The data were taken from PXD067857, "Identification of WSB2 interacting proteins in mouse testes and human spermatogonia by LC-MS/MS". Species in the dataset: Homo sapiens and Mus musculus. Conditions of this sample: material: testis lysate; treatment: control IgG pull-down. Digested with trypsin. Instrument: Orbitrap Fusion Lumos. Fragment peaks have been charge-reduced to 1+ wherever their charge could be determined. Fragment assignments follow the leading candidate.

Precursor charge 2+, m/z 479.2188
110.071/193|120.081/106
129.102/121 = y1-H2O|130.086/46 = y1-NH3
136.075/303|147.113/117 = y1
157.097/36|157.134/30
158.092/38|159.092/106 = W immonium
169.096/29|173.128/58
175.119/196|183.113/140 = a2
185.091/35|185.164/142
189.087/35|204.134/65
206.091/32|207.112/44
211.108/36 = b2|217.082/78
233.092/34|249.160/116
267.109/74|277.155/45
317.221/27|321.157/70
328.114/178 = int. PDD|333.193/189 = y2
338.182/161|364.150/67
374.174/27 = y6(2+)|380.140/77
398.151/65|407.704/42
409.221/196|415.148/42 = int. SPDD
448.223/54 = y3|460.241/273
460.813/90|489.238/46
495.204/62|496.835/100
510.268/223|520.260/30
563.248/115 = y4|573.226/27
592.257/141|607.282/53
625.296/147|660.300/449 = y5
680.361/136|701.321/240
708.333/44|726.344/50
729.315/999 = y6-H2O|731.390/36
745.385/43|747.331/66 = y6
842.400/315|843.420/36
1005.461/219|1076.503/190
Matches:
1) [Gln->pyro-Glu]-QVSPDDWK, almost certain
Mods: cyclisation to pyroglutamate on the N-terminus | Error: -1.0 ppm | Share of listed intensity explained: 35% | Bond coverage: 6 of 7 | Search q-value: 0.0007 | Observed mass: 956.423 Da | Stretches of unproven order: Q1-V2